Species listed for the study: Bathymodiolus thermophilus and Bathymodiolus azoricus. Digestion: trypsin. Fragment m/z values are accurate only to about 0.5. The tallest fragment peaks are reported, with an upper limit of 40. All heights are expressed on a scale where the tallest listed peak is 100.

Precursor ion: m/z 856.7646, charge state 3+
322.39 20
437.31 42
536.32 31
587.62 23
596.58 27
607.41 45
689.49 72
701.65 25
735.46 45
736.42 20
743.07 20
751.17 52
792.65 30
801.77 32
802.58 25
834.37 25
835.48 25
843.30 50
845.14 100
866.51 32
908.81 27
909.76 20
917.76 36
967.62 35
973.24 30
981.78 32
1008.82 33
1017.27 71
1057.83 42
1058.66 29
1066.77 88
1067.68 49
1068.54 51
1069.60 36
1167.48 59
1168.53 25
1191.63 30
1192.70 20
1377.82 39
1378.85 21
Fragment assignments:
322.39 → y2 +M[+15.9949]R
437.31 → y3 +D
536.32 → y4 +V
607.41 → y5 +A
735.46 → y6 +Q
866.51 → y7 +M
967.62 → y8 +T
1068.54 → y9 +T
1167.48 → y10 +V
1377.82 → y12 +PI
689.49 → y12(2+)
1191.63 → b11
596.58 → b11(2+)
701.65 → b13(2+) +PI
751.17 → b14(2+) +V
801.77 → b15(2+) +T
917.76 → b17(2+) +TM
981.78 → b18(2+) +Q
1017.27 → b19(2+) +A
1066.77 → b20(2+) +V
587.62 → b11-18(2+)
908.81 → b17-18(2+)
1057.83 → b20-18(2+)
835.48 → a8
792.65 → b7 or b15-18(2+)
736.42 → y6 M+1
1069.60 → y9 M+1
1168.53 → y10 M+1
1192.70 → b11 M+1
1378.85 → y12 M+1
Assignment: ELHISDPAINTPIVTTMQAVDM[+15.9949]R, 99%
Precursor error: -0.2 ppm; Share of listed intensity explained: 75%; Neutral mass: 2567.272 Da; Order not fixed by the main ion series: E1-T11, P12-I13, M22-R23